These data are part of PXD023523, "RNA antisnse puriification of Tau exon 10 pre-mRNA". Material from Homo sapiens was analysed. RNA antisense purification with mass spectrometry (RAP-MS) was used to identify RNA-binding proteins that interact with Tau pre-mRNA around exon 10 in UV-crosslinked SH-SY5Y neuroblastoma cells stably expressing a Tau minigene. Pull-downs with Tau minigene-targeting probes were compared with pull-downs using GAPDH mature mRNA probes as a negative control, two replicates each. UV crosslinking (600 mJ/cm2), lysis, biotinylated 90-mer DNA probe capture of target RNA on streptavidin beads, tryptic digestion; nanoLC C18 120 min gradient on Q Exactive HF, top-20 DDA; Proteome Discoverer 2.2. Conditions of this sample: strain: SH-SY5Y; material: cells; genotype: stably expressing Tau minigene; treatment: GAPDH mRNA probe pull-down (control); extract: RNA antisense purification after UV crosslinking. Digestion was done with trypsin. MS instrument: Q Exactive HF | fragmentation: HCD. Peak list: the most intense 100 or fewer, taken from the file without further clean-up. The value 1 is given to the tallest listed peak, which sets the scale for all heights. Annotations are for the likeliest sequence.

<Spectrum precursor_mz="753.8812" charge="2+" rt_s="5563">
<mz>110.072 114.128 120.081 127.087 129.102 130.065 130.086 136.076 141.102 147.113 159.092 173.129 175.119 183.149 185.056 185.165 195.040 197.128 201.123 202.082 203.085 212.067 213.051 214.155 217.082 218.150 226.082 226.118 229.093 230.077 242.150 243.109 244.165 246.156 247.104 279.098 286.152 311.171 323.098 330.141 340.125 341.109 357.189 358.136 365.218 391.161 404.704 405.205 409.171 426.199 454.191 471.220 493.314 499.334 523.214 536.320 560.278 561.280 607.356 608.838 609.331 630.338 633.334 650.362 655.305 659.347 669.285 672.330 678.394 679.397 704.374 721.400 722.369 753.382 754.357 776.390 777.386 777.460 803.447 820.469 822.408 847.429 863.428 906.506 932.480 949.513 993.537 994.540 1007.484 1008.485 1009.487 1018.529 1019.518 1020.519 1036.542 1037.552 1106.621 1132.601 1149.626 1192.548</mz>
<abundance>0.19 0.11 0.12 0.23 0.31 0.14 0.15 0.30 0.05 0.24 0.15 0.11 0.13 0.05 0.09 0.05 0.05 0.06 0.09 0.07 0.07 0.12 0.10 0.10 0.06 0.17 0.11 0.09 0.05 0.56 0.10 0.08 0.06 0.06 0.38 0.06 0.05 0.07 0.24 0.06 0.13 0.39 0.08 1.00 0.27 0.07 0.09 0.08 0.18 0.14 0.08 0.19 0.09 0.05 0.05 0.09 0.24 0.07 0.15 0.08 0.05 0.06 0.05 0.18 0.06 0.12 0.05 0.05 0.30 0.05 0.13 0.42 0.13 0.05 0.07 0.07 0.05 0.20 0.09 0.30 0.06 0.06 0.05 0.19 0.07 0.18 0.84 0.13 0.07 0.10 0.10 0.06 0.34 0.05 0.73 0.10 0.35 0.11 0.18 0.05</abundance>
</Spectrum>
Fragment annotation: 147.113 is y_1, 218.150 is y_2, 365.218 is y_3, 536.320 is y_4, 650.362 is y_5, 721.400 is y_6, 820.469 is y_7, 949.513 is y_8, 1036.542 is y_9, 1149.626 is y_10, 230.077 is b_2, 358.136 is b_3, 471.220 is b_4, 129.102 is y_1-H2O, 130.086 is y_1-NH3, 201.123 is y_2-NH3, 633.334 is y_5-NH3, 704.374 is y_6-NH3, 803.447 is y_7-NH3, 932.480 is y_8-NH3, 1018.529 is y_9-H2O, 1019.518 is y_9-NH3, 1132.601 is y_10-NH3, 630.338 is y_11-H2O++, 212.067 is b_2-H2O, 213.051 is b_2-NH3, 340.125 is b_3-H2O, 341.109 is b_3-NH3, 454.191 is b_4-NH3, 669.285 is b_6-H2O, 202.082 is a_2, 330.141 is a_3, 214.155 is internal-QL-CO, 217.082 is internal-SE, 242.150 is internal-QL, 243.109 is internal-NQ, 286.152 is internal-NK(carb), 357.189 is internal-ANK(carb), 120.081 is F immonium, 1020.519 is y_9-NH3 isotope, 1037.552 is y_9 isotope
Top candidate: DNQLSEVANK(carb)FAK - probable
Modified residues: carbamylation on K10; Precursor error: +0.3 ppm; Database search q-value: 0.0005; Protein: Nucleolar and coiled-body phosphoprotein 1 (NOLC1, Q14978); Precursor neutral mass: 1505.748 Da